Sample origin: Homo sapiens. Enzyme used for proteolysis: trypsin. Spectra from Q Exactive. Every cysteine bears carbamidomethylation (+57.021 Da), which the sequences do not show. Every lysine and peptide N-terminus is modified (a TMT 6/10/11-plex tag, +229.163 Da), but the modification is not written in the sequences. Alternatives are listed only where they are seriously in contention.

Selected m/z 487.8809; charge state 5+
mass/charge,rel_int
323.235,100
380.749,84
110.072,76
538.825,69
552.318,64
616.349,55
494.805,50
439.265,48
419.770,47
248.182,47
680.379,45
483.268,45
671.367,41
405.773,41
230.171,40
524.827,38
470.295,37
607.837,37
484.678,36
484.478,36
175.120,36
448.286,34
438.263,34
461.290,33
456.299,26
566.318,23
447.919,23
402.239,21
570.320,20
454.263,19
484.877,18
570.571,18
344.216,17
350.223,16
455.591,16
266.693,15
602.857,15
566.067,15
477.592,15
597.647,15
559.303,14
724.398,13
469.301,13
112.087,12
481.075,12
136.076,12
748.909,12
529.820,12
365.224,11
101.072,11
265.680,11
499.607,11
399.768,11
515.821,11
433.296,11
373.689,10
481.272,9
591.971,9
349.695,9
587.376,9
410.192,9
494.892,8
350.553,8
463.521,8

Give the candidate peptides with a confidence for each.
- KNHTHQQDIDDLKR, 99%

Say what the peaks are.
175.120 y1; 266.693 y2²⁺; 323.235 y3²⁺; 380.749 y4²⁺; 438.263 y5²⁺; 494.805 y6²⁺; 552.318 y7²⁺; 616.349 y8²⁺; 680.379 y9²⁺; 748.909 y10²⁺; 499.607 y10³⁺; 419.770 b3²⁺; 470.295 b4²⁺; 538.825 b5²⁺; 602.857 b6²⁺; 402.239 b6³⁺; 724.398 b8²⁺; 483.268 b8³⁺; 559.303 b10³⁺; 597.647 b11³⁺; 607.837 y8-NH3²⁺; 671.367 y9-H2O²⁺; 461.290 b4-H2O²⁺; 529.820 b5-H2O²⁺; 484.478 parent-NH3⁵⁺; 101.072 Imm-Q; 110.072 Imm-H; 112.087 Imm-R-NH3; 230.171 intact tag; 484.678 parent-NH3⁵⁺ isotope; 484.877 parent-NH3⁵⁺ 2nd isotope

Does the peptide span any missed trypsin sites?
2 found, after K1 and K13.

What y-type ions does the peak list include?
y1, y2, y3, y4, y5, y6, y7, y8, y9 and y10.

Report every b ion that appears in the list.
b3, b4, b5, b6, b8, b10 and b11.

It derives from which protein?
Protein max (MAX, P61244), residues 77 to 90.